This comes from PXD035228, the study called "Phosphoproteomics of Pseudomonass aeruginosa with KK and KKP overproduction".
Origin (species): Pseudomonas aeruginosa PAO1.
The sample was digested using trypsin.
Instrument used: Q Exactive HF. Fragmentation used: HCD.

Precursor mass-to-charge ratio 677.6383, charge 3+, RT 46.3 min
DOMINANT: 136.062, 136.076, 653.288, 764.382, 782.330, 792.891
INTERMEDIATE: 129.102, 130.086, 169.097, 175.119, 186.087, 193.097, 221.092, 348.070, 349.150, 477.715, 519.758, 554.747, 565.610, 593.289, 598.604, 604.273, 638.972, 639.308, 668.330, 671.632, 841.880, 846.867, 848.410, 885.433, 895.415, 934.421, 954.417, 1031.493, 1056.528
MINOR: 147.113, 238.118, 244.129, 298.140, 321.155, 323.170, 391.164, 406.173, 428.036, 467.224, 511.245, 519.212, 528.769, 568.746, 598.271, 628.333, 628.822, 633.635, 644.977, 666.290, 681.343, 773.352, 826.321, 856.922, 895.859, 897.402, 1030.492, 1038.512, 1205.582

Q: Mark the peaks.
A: 175.119 [y1] | 467.224 [y3] | 653.288 [y5] | 782.330 [y6] | 895.415 [y7] | 1205.582 [y10] | 681.343 [y11++] | 841.880 [y14++] | 604.273 [y15+++] | 934.421 [y16++] | 221.092 [b2] | 349.150 [b3] | 406.173 [b4] | 826.321 [b7] | 519.212 [b9++] | 568.746 [b10++] | 764.382 [y13-H3PO4++] | 792.891 [y14-H3PO4++] | 856.922 [y15-H3PO4++] | 897.402 [y15-NH3++] | 885.433 [y16-H3PO4++] | 1038.512 [b10-H3PO4] | 519.758 [b10-H3PO4++] | 193.097 [a2] | 321.155 [a3] | 644.977 [precursor-H3PO4+++] | 671.632 [precursor-H2O+++] | 186.087 [internal GQ] | 136.076 [Y immonium]

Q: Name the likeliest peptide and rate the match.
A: YGQGPS[Phospho]RPNVIEGEYER
Reliability: 99%